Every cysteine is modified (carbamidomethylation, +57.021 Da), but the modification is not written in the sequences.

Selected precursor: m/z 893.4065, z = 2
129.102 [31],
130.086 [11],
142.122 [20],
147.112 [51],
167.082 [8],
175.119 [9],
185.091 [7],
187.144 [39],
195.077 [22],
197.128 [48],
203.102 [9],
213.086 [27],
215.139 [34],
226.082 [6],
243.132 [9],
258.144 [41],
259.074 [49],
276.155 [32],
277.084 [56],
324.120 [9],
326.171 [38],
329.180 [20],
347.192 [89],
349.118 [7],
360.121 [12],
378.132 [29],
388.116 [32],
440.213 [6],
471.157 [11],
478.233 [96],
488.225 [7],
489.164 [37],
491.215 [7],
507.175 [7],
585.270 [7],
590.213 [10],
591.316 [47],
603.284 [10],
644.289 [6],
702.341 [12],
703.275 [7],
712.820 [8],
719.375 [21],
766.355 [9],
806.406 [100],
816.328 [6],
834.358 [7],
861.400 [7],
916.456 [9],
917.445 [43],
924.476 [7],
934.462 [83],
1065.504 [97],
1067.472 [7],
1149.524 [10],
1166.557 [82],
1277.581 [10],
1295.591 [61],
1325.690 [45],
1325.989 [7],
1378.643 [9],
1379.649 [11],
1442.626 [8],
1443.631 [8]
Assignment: LTEM[+15.9949]ETMQSQLMAEK
Conf.: 0.99
Calculated mass: 1784.7995 Da
Mass error: -0.6 ppm
Share of listed intensity explained: 78%
Bond coverage: 13 of 14
Precursor neutral mass: 1784.798 Da
Order not fixed by the main ion series: L1-T2
Ion assignments: y(1)-H2O at 129.102 | y(1)-NH3 at 130.086 | y(1) at 147.112 | a(2) at 187.144 | b(2)-H2O at 197.128 | b(2) at 215.139 | y(2)-H2O at 258.144 | internal-EM[+15.9949]-H2O at 259.074 | y(2) at 276.155 | internal-EM[+15.9949] at 277.084 | b(3)-H2O at 326.171 | y(3)-H2O at 329.180 | y(3) at 347.192 | internal-TEM[+15.9949]-H2O at 360.121 | internal-TEM[+15.9949] at 378.132 | y(4) at 478.233 | b(4) at 491.215 | internal-TEM[+15.9949]E at 507.175 | y(5) at 591.316 | y(6)-NH3 at 702.341 | y(12)-H2O²⁺ at 712.820 | y(6) at 719.375 | y(7) at 806.406 | precursor-CH4SO²⁺ at 861.400 | y(8)-H2O at 916.456 | y(8)-NH3 at 917.445 | y(8) at 934.462 | y(9) at 1065.504 | y(10)-NH3 at 1149.524 | y(10) at 1166.557 | y(11)-H2O at 1277.581 | y(11) at 1295.591 | y(12) at 1442.626 | y(12) isotope at 1443.631

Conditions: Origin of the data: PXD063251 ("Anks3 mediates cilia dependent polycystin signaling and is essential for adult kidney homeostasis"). The specimen is from Mus musculus. Conditions of this sample: strain: Pkd1 flox/flox; Pax8rtTA; TetOCre; material: primary kidney cell culture; extract: anti-Anks3 immunoprecipitate, 75 kDa gel band. The peptides come from proteins digested with trypsin. Instrument | Q Exactive Plus.